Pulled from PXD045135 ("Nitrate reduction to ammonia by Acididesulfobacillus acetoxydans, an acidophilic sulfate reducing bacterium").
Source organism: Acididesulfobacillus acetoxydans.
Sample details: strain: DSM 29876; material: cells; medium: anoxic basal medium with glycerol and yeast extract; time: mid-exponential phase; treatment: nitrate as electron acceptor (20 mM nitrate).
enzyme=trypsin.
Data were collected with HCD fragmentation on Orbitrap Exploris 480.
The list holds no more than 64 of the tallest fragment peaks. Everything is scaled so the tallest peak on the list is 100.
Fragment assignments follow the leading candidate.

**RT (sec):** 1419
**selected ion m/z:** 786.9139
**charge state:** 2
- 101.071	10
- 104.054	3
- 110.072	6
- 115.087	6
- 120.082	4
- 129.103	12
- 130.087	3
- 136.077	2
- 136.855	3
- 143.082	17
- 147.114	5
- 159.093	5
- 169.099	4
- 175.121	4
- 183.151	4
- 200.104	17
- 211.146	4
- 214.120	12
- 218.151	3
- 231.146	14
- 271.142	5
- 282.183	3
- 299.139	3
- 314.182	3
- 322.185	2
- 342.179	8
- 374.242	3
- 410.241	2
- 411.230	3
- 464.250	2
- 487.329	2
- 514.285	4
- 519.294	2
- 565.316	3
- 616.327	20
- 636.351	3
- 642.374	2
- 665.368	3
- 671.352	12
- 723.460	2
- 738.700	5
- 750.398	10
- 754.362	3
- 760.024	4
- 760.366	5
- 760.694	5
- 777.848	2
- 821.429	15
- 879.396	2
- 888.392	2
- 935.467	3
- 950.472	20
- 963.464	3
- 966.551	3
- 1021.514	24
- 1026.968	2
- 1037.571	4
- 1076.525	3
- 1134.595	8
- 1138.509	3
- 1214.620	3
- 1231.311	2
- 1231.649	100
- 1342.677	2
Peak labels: {"175.121": "y(1)+ +R", "322.185": "y(2)+ +F", "565.316": "y(5)+ +GSV", "636.351": "y(6)+ +A", "750.398": "y(7)+ +N", "821.429": "y(8)+ +A", "950.472": "y(9)+ +E", "1021.514": "y(10)+ +A", "1134.595": "y(11)+ +L", "1231.649": "y(12)+ +P", "616.327": "y(12)++", "143.082": "b(2)+ +AA", "214.120": "b(3)+ +A", "342.179": "b(4)+ +Q", "1214.620": "y(12)-NH3+", "1342.677": "y(13)-NH3+", "671.352": "y(13)-H2O++", "115.087": "a(2)+", "314.182": "a(4)+", "183.151": "PL-CO internal", "200.104": "AQ internal", "211.146": "PL internal", "271.142": "AAQ internal", "282.183": "PLA internal", "410.241": "AQPL internal", "101.071": "imm Q", "120.082": "imm F"}
Proposed peptide: AAAQPLAEANAGSVFR - 99%
Theoretical neutral mass: 1571.8056 Da | Mass error: +4.9 ppm | Share of listed intensity explained: 71% | Cleavages seen: 12 of 15 | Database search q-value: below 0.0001 | Protein: UDP-N-acetylenolpyruvoylglucosamine reductase (murB, A0A8S0XCW5) | Position in protein: 227-242 | Neutral mass: 1571.813 Da